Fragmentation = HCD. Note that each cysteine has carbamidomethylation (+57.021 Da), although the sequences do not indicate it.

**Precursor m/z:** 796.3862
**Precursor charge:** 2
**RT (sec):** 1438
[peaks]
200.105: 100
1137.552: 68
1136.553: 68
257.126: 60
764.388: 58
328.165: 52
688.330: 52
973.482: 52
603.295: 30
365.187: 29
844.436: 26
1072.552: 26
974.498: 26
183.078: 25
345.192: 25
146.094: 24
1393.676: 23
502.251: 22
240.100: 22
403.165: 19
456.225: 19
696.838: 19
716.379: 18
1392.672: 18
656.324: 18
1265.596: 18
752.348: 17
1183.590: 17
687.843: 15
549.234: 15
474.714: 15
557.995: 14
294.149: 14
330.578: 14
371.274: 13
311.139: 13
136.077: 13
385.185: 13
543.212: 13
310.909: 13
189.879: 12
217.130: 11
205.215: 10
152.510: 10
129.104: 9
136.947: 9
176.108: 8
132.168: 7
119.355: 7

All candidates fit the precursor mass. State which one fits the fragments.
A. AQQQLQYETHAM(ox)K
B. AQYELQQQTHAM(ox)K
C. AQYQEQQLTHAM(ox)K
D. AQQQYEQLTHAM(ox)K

D, that is, AQQQYEQLTHAM(ox)K.

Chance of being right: 0.99
Matched peaks:
* 129.10 = y1-H2O
* 136.08 = imm Y
* 183.08 = b2-NH3
* 200.11 = b2
* 257.13 = internal-QQ
* 294.15 = y2
* 311.14 = b3-NH3
* 328.17 = b3
* 365.19 = y3
* 385.19 = internal-QQQ
* 456.23 = b4
* 502.25 = y4
* 549.23 = internal-QQYE
* 603.30 = y5
* 687.84 = y11-H2O²⁺
* 688.33 = y11-NH3²⁺
* 696.84 = y11²⁺
* 716.38 = y6
* 752.35 = y12-NH3²⁺
* 764.39 = p-CH4SO²⁺
* 844.44 = y7
* 973.48 = y8
* 1072.55 = y9-CH4SO
* 1136.55 = y9
* 1137.55 = y9 isotope
* 1392.67 = y11
* 1393.68 = y11 isotope